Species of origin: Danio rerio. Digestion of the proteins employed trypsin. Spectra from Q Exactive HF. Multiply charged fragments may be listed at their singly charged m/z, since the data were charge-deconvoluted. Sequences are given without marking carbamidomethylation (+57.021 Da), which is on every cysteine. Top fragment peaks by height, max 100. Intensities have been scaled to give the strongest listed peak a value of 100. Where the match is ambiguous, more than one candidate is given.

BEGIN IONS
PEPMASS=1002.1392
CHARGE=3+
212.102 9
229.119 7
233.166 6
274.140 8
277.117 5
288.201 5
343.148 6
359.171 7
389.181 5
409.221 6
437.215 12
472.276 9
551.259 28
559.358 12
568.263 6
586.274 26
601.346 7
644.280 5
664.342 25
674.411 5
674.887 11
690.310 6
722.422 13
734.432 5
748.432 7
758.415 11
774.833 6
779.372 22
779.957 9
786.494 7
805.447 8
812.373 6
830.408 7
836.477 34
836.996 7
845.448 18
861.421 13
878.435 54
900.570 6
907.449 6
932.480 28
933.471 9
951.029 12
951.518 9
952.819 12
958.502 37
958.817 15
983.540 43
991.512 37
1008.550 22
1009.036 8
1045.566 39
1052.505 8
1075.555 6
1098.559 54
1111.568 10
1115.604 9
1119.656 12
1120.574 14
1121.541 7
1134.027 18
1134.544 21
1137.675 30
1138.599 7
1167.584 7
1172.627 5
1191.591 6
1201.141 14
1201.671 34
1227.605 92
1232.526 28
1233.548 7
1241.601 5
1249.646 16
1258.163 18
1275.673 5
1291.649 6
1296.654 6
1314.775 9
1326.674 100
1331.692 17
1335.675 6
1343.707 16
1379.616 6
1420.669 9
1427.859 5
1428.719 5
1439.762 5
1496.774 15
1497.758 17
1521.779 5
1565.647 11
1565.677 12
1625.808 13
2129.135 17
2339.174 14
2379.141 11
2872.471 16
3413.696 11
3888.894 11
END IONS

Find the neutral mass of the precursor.
In daltons, 3003.396, from (m/z − 1.00728) × 3.

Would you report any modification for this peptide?
Nope.

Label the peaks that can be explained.
288.201: y2 +LR
559.358: y5 +GTL
722.422: y6 +Y
836.477: y7 +N
983.540: y8 +F
1098.559: y9 +D
1227.605: y10 +E
1326.674: y11 +V
1439.762: y12 +I
1496.774: y13 +G
1625.808: y14 +E
586.274: b4
830.408: b6 +PF
1232.526: b9 +CNQ
1379.616: b10 +F
690.310: b10++
1565.647: b12 +EG
878.435: y15-NH3++
568.263: b4-H2O
812.373: b6-H2O
774.833: b12-NH3++

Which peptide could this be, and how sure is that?
ENWRPFCNQFEGIVEDFNYGTLLR, secure

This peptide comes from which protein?
Polysaccharide biosynthesis domain-containing 1 (pbdc1, Q6DH77), residues 99 to 122.